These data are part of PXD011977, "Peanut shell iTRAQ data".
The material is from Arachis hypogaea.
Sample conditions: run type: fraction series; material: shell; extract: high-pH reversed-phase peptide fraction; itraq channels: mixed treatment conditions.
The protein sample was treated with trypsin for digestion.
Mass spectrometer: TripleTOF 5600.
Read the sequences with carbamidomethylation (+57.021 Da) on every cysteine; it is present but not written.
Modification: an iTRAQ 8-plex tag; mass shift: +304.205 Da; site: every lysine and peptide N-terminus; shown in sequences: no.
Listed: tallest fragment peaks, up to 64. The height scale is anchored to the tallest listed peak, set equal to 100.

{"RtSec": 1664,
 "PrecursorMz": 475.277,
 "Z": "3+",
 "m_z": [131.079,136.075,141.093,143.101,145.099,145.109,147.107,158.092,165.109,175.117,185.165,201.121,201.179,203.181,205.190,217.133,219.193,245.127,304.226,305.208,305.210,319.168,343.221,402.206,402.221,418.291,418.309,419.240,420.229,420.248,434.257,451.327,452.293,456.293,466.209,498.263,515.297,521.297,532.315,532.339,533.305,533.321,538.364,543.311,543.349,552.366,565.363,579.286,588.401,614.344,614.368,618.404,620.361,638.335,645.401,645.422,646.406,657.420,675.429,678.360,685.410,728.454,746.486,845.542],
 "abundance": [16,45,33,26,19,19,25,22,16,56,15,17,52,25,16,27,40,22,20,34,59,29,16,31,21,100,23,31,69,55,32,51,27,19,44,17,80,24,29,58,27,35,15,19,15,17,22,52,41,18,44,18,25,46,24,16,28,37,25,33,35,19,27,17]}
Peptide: LGLSAVIM(ox)GSR (confidence 99%)
Modified residues: oxidation on M8
Explained intensity: 29%
Cleavages seen: 8 of 10
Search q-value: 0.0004
Measured neutral mass: 1422.809 Da
Order not fixed by the main ion series: G2-L3, G9-S10
Annotation: 418.291 b1, 305.210 intact tag, 175.117 y1, 579.286 y5, 466.209 y4, 588.401 b3, 657.420 b4-H2O, 678.360 y6, 402.206 y4-CH4SO, 319.168 y3, 675.429 b4, 158.092 y1-NH3, 245.127 y2-NH3, 728.454 b5-H2O, 845.542 b6